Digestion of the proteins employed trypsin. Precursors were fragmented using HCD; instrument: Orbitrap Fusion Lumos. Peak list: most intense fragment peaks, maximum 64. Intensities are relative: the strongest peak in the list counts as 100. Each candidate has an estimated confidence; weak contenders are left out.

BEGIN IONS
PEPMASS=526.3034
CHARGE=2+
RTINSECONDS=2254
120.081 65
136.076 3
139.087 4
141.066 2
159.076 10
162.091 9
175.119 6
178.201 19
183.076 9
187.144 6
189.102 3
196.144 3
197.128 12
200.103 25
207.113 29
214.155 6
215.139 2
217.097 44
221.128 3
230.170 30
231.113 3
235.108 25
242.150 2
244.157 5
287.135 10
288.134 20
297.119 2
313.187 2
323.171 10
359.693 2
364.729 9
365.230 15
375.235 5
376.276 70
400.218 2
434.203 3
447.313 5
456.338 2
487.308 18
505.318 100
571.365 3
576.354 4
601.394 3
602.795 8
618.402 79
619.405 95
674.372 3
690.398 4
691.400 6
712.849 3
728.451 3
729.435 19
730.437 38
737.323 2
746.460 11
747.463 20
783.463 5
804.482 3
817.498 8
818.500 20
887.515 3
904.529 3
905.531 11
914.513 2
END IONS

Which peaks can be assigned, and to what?
376.276 [y(1)], 505.318 [y(2)], 618.402 [y(3)], 746.460 [y(4)], 817.498 [y(5)], 904.529 [y(6)], 235.108 [b(2)], 434.203 [b(4)], 487.308 [y(2)-H2O], 728.451 [y(4)-H2O], 729.435 [y(4)-NH3], 364.729 [y(4)-H2O++], 217.097 [b(2)-H2O], 288.134 [b(3)-H2O], 207.113 [a(2)], 141.066 [SA-H2O internal], 159.076 [SA internal], 200.103 [AQ internal], 214.155 [QL-CO internal], 242.150 [QL internal], 287.135 [SAQ internal], 313.187 [AQL internal], 400.218 [SAQL internal], 120.081 [imm(F)], 230.170 [intact tag]

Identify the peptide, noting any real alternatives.
FSAQLEK[TMT6plex] [99%]

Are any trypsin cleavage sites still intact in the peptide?
No missed cleavages.

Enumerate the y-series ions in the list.
y1, y2, y3, y4, y5 and y6.

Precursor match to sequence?
+0.9 ppm, based on a calculated m/z of 526.3029.